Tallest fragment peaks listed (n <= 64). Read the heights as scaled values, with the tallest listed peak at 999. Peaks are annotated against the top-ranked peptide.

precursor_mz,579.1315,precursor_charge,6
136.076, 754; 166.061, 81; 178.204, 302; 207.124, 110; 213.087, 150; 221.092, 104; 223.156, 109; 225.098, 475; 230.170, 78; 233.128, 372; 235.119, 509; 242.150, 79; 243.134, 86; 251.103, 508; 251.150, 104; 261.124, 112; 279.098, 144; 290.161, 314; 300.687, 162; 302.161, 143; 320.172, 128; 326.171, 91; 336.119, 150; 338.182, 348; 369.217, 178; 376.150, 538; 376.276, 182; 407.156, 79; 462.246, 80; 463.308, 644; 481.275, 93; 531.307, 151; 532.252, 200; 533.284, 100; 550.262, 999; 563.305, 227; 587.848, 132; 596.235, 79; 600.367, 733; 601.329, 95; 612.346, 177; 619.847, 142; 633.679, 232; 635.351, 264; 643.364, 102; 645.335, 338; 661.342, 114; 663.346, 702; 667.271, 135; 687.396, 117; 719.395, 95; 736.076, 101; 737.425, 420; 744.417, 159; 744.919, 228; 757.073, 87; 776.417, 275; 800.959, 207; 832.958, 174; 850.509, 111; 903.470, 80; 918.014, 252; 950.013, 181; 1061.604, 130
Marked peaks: 376.276 (y1), 463.308 (y2), 600.367 (y3), 300.687 (y3++), 737.425 (y4), 369.217 (y4++), 850.509 (y5), 563.305 (y7++), 619.847 (y8++), 719.395 (y10++), 776.417 (y11++), 832.958 (y12++), 601.329 (y13+++), 950.013 (y14++), 633.679 (y14+++), 757.073 (y18+++), 225.098 (b2), 338.182 (b3), 550.262 (b5), 663.346 (b6), 223.156 (y2-H2O++), 481.275 (y6-NH3++), 1061.604 (y7-CH4SO), 531.307 (y7-CH4SO++), 587.848 (y8-CH4SO++), 687.396 (y10-CH4SO++), 744.417 (y11-CH4SO++), 800.959 (y12-CH4SO++), 918.014 (y14-CH4SO++), 320.172 (b3-H2O), 532.252 (b5-H2O), 645.335 (b6-H2O), 635.351 (a6), 207.124 (internal PH-CO), 213.087 (internal PD), 221.092 (internal YG), 233.128 (internal PY-CO), 235.119 (internal PH), 242.150 (internal QI), 243.134 (internal LE), 251.103 (internal YD-CO), 251.150 (internal HI), 261.124 (internal PY), 279.098 (internal YD), 326.171 (internal LPD), 336.119 (internal DYG), 376.150 (internal PYD), 407.156 (internal DYGA), 462.246 (internal PHIN), 533.284 (internal PHINA), 596.235 (internal PYDYG), 661.342 (internal PHINAQ), 667.271 (internal PYDYGA), 136.076 (immonium Y), 230.170 (tag ion), 744.919 (y11-CH4SO++ iso1)
Likeliest peptide: HSLPDLPYDYGALEPHINAQIM[+15.9949]QLHHSK[+229.1629], 0.99
Modified residues: oxidation on M22 and a TMT 6/10/11-plex tag on K28
Mass error: +0.1 ppm
Explained intensity: 91%
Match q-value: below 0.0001
Protein's organism: Mus musculus
Observed mass: 3468.745 Da

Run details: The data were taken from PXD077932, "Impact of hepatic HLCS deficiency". The sample under study is from Mus musculus. Recorded for this sample: run type: fraction series; material: liver; genotype: Hlcs floxed; time: 24 h fasted; tmt mix: eGFP-injected control and iCre-injected Hlcs liver knockout; fraction: 3. The peptides come from proteins digested with trypsin. Measured on Orbitrap Fusion Lumos (HCD).